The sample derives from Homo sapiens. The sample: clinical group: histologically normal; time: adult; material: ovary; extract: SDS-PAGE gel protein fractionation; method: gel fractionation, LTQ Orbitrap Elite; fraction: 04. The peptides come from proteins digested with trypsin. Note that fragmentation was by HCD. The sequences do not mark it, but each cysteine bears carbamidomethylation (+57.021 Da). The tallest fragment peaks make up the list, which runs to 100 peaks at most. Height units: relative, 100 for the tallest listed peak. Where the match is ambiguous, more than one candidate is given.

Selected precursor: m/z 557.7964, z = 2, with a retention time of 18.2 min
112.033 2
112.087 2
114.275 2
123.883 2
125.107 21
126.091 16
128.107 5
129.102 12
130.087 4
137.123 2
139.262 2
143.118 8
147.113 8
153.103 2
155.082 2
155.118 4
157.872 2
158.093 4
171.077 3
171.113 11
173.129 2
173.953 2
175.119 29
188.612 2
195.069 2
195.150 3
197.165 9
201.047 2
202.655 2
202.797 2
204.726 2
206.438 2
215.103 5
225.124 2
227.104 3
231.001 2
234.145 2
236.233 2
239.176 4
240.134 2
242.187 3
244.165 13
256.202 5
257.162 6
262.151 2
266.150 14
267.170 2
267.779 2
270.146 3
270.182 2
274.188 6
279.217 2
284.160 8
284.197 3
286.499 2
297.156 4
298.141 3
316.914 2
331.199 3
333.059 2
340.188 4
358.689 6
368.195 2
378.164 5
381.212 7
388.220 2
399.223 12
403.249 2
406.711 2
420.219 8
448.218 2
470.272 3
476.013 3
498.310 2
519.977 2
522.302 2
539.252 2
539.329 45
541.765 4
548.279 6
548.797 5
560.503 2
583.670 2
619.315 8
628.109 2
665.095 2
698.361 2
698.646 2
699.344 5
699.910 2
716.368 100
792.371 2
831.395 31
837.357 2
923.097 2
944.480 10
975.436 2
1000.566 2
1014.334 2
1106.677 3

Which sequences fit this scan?
[+42.0106]-KLDPAQSASR
Chance of being right: 0.99

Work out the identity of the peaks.
imm R-NH3 = 112.087, a1 = 143.118, y1-NH3 = 158.093, b1 = 171.113, y1 = 175.119, a2 = 256.202, y2 = 262.151, b2-NH3 = 267.170, b5²⁺ = 284.160, b2 = 284.197, internal PAQ = 297.156, y7²⁺ = 358.689, b3-H2O = 381.212, b3 = 399.223, y4 = 420.219, y5 = 548.279, precursor-H2O²⁺ = 548.797, y6 = 619.315, y7-H2O = 698.361, y7-NH3 = 699.344, y7 = 716.368, y8 = 831.395, y9 = 944.480

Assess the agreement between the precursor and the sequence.
With a calculated m/z of 557.7962, the error comes to +0.4 ppm.

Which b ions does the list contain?
b1, b2, b3 and b5.

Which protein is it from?
Spectrin alpha chain, non-erythrocytic 1 (SPTAN1, Q13813), residues 1023 to 1032.

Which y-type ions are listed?
y1, y2, y4, y5, y6, y7, y8 and y9.